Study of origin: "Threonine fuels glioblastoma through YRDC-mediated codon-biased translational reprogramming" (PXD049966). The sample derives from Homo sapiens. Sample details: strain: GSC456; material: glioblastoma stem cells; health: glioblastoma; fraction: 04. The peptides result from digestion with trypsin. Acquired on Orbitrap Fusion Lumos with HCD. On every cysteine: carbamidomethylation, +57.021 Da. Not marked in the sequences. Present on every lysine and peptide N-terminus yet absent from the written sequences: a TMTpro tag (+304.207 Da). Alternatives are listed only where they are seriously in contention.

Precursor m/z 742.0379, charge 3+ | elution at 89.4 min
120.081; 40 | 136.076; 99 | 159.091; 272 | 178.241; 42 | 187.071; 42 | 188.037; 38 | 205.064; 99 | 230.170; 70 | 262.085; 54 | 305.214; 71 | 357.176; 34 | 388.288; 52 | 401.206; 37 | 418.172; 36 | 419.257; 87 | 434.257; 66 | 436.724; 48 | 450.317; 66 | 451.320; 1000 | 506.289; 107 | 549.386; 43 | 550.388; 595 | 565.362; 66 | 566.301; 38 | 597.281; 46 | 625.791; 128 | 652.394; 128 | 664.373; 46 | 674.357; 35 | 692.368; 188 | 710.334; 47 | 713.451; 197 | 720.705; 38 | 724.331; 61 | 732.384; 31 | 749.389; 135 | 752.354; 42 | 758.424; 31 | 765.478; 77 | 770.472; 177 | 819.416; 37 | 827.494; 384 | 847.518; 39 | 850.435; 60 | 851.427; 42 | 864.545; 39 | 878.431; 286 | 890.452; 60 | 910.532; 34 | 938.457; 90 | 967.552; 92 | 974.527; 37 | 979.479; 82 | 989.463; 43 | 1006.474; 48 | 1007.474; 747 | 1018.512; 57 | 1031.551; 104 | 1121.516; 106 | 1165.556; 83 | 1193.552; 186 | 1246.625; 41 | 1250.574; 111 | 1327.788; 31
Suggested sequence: NSWGEEWGM(+15.99)GGYVK
Match probability: 99%
Modifications: oxidation on M9
Explained intensity: 75%
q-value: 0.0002
Organism: Homo sapiens
Observed mass: 2223.092 Da
Fragment matches:
m/z 451.320: y1
m/z 1007.474: b6
m/z 550.388: y2
m/z 827.494: y5
m/z 878.431: b5
m/z 159.091: imm(W)
m/z 713.451: y3
m/z 692.368: b3
m/z 1193.552: b7
m/z 770.472: y4
m/z 749.389: b4
m/z 1250.574: b8
m/z 506.289: b2
m/z 1031.551: y7
m/z 136.076: imm(Y)
m/z 205.064: GM(+15.99) internal
m/z 967.552: y7-CH4SO
m/z 419.257: b1
m/z 1165.556: a7
m/z 979.479: a6
m/z 305.214: tag ion
m/z 850.435: a5
m/z 262.085: GM(+15.99)G internal
m/z 664.373: a3
m/z 989.463: b6-H2O
m/z 187.071: GE internal
m/z 720.705: parent-CH4SO+++
m/z 974.527: y6
m/z 674.357: b3-H2O
m/z 910.532: y6-CH4SO